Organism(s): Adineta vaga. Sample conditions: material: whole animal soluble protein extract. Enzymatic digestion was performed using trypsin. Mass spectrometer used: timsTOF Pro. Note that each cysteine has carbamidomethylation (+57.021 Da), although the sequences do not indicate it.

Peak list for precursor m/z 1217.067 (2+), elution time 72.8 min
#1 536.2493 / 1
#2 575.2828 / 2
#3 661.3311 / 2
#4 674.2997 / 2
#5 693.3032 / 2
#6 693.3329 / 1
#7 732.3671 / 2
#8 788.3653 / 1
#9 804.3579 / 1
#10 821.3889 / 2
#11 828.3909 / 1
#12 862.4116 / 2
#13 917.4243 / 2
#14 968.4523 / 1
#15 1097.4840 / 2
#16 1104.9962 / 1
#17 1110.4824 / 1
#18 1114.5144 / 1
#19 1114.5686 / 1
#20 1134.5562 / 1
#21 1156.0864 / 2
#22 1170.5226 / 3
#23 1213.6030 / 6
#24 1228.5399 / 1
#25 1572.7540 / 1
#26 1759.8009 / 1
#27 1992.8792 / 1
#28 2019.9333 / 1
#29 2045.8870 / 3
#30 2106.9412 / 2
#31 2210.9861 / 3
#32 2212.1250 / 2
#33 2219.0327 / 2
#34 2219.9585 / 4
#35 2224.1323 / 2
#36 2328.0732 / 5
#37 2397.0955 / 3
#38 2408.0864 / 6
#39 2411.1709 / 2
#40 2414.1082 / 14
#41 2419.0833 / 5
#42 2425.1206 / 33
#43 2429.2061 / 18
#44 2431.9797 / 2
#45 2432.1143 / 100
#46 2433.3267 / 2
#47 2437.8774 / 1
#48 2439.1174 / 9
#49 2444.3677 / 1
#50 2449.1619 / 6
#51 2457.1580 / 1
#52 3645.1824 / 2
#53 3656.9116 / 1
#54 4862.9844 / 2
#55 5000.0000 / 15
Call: NVLNGYAESTTLSDFQFENQR (confidence 0.90)
Molecular formula: C105H157N29O38
Monoisotopic mass: 2432.1244 Da
Share of listed intensity explained: 6%
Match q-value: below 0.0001
Order taken from the database: N1-L3, G5-Y6, S9-L12, S13-D14, F17-R21
Fragment matches: 661.3311 -> b6; 693.3329 -> y5; 732.3671 -> b7; 804.3579 -> y6-NH3; 821.3889 -> y6; 968.4523 -> y7; 1170.5226 -> y9; 1572.7540 -> y13; 1992.8792 -> y17; 2106.9412 -> y18